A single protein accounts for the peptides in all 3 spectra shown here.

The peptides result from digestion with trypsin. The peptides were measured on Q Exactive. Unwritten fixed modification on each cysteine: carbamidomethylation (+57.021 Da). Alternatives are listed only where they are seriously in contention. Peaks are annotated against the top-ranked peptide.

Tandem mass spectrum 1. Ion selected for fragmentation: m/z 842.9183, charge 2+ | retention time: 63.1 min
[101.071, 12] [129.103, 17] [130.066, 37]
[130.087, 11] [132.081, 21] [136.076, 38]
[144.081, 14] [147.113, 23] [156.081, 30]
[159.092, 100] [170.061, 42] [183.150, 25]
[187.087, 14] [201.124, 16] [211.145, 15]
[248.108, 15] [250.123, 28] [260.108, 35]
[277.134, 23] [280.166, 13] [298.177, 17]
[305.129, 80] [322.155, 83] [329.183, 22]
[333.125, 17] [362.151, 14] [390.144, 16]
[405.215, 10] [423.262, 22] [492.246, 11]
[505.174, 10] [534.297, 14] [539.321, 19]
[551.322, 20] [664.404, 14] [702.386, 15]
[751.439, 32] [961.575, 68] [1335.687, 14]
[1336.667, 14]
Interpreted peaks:
- 147.113: y1
- 423.262: y3
- 551.322: y4
- 664.404: y5
- 751.439: y6
- 961.575: y8
- 1335.687: y12
- 129.103: y1-H2O
- 130.087: y1-NH3
- 534.297: y4-NH3
- 322.155: a2
- 183.150: int PI-CO
- 201.124: int IS
- 211.145: int PI
- 280.166: int PIS-H2O
- 298.177: int PIS
- 329.183: int SLQ
- 405.215: int LQY
- 492.246: int SLQY
- 539.321: int PISLQ
- 702.386: int PISLQY
- 101.071: imm Q
- 136.076: imm Y
- 159.092: imm W
Candidates, best first:
1) WYGDSDPISLQYIK (very high, 99%)

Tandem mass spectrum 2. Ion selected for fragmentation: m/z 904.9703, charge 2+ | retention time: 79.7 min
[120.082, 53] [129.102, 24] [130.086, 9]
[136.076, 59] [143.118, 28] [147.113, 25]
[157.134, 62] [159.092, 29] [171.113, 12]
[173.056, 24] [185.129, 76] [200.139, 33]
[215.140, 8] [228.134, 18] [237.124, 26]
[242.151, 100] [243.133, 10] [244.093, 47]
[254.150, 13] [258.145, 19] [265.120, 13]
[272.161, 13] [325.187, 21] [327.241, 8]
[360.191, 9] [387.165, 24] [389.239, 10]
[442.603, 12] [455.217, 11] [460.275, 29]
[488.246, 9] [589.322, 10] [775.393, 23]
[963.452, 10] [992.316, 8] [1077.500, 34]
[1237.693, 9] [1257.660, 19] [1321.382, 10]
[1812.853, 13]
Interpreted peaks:
- 147.113: y1
- 389.239: y3
- 460.275: y4
- 589.322: y5
- 775.393: y6
- 963.452: y8
- 1077.500: y9
- 185.129: b2
- 242.151: b3
- 129.102: y1-H2O
- 130.086: y1-NH3
- 258.145: y2-H2O
- 157.134: a2
- 143.118: int LG-CO
- 171.113: int LG
- 200.139: int LN-CO
- 215.140: int LT
- 228.134: int LN
- 243.133: int LE
- 254.150: int GLT-H2O
- 272.161: int GLT
- 387.165: int WEA
- 136.076: imm Y
- 159.092: imm W
Candidates, best first:
1) ALGLTYLNGMWEALEK (very high, 99%)

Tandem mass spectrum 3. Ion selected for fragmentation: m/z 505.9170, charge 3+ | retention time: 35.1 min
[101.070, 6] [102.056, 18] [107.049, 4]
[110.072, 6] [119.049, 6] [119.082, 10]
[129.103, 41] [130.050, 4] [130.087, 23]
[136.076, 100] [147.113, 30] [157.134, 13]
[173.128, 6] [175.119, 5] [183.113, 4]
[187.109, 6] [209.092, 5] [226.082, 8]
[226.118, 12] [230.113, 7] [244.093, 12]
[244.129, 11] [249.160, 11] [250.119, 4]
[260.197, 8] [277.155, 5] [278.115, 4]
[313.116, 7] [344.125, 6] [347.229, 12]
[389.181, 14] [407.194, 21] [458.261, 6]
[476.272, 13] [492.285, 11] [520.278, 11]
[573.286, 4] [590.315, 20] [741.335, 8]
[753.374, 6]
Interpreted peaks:
- 147.113: y1
- 260.197: y2
- 347.229: y3
- 476.272: y4
- 590.315: y5
- 753.374: y6
- 244.129: b2
- 407.194: b3
- 520.278: b4
- 129.103: y1-H2O
- 130.087: y1-NH3
- 458.261: y4-H2O
- 573.286: y5-NH3
- 226.118: b2-H2O
- 389.181: b3-H2O
- 492.285: a4
- 226.082: int EN-H2O
- 244.093: int EN
- 249.160: int YI-CO
- 250.119: int NY-CO
- 277.155: int YI
- 278.115: int NY
- 102.056: imm E
- 136.076: imm Y
Candidates, best first:
1) DKYIENYNESIK (very high, 99%)

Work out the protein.
Mannonate dehydratase (uxuA, A0A0B7H3E3, Treponema phagedenis).

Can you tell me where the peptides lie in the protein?
WYGDSDPISLQYIK (7-20), DKYIENYNESIK (80-91), ALGLTYLNGMWEALEK (338-353).

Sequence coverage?
42 of 355 residues, which is 12%.